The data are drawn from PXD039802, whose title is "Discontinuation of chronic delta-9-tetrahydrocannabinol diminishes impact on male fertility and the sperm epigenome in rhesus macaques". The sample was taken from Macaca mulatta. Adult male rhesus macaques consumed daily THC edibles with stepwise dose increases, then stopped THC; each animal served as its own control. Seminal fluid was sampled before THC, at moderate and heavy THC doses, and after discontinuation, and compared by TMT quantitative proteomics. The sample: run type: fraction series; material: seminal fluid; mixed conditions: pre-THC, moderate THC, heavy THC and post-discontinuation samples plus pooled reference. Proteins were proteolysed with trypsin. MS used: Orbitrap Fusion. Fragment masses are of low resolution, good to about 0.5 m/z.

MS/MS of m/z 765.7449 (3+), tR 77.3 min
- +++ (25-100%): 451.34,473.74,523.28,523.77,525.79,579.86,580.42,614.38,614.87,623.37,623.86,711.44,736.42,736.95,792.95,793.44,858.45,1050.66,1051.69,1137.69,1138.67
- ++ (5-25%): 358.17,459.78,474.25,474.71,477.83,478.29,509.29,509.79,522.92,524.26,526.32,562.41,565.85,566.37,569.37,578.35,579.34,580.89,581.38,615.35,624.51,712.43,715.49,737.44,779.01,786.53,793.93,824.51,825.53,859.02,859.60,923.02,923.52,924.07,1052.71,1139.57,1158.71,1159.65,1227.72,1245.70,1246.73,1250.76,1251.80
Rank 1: [TMTpro]-C[Carbamidomethyl]LHAC[Carbamidomethyl]VISPEIMEK[TMTpro] - 99%
Modifications: a TMTpro tag on the N-terminus, carbamidomethylation on C1, carbamidomethylation on C5 and a TMTpro tag on K14
Molecular formula: C87[13C]14H169N21[15N]4O28S3
Calculated monoisotopic mass: 2294.2082 Da
Mass error: +2.0 ppm
Matched intensity: 70%
Bond coverage: 11 of 13
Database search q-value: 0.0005
Observed mass: 2294.213 Da
Residues whose order the peaks leave open: C1-L2, P9-E10
Interpreted peaks:
mz,ion
358.17,b3^2
451.34,y1
473.74,b5^2
523.28,b6^2
525.79,y6^2
562.41,y2-H2O
569.37,y7^2
578.35,b2
579.86,b7^2
580.42,y2
614.38,b8-H2O^2
623.37,b8^2
711.44,y3
712.43,y3 M+1
715.49,b3
736.42,b10^2
786.53,b4
792.95,b11^2
824.51,y4
825.53,y4 M+1
858.45,b12^2
923.02,b13^2
1050.66,y6
1051.69,y6 M+1
1137.69,y7
1138.67,y7 M+1
1158.71,b7
1159.65,b7 M+1
1227.72,b8-H2O
1245.70,b8
1246.73,b8 M+1
1250.76,y8
1251.80,y8 M+1